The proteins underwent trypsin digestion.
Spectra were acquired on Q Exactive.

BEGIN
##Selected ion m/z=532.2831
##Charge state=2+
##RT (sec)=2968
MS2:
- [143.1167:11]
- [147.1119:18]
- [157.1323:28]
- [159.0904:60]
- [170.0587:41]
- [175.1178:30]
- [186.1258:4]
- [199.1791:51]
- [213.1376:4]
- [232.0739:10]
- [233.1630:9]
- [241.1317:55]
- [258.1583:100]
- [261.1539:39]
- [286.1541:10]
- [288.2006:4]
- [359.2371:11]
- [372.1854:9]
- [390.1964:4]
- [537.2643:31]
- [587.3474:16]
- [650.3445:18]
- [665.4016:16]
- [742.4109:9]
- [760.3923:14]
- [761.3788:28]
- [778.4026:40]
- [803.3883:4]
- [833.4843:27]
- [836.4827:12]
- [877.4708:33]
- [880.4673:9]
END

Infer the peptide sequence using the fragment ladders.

The precursor sits at m/z 532.2831 with charge 2+, so the neutral mass is 1062.552 Da.

The y series is read from the C-terminus and starts from water plus a proton (19.018):
y1 147.1119: +128.0941 = K
y2 261.1539: +114.0420 = N
y3 390.1964: +129.0425 = E
y4 537.2643: +147.0679 = F
y5 650.3445: +113.0802 = L/I
y6 778.4026: +128.0581 = Q
y7 877.4708: +99.0682 = V
Step from the last y ion to MH+: 186.09 = W

The peptide in the match is WVQIFENK, at 1062.550 Da by calculation. Caveat: nothing in these steps tells L from I.

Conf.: 0.99
What each peak is: y1 = 147.1119, y2 = 261.1539, y3 = 390.1964, y4 = 537.2643, y5 = 650.3445, y6 = 778.4026, y7 = 877.4708, b2 = 286.1541, y3-H2O = 372.1854, y6-H2O = 760.3923, y6-NH3 = 761.3788, a2 = 258.1583, imm. W = 159.0904